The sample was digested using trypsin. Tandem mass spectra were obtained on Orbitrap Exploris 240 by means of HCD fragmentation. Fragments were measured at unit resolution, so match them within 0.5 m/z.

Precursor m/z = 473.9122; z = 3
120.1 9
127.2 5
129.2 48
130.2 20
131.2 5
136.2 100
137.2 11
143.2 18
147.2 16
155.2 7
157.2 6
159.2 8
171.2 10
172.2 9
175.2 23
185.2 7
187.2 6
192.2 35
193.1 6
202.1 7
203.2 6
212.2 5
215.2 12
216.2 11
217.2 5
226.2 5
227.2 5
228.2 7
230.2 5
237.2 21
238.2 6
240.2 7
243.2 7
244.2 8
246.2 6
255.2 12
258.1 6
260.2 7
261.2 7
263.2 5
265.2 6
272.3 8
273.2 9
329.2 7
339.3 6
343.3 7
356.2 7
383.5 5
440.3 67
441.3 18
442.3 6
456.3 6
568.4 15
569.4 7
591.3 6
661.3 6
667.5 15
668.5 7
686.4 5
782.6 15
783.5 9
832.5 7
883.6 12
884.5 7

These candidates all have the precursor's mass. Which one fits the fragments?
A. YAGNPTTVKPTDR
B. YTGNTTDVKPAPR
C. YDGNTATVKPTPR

YTGNTTDVKPAPR, listed as B.

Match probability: 99%
What each peak is:
imm Y: 136.2
y1-18: 157.2
y1: 175.2
a2: 237.2
y2-17: 255.2
b2: 265.2
y2: 272.3
y3: 343.3
y4: 440.3
y4 isotope: 441.3
y5: 568.4
y6: 667.5
y6 isotope: 668.5
y7: 782.6
y7 isotope: 783.5
y8: 883.6
y8 isotope: 884.5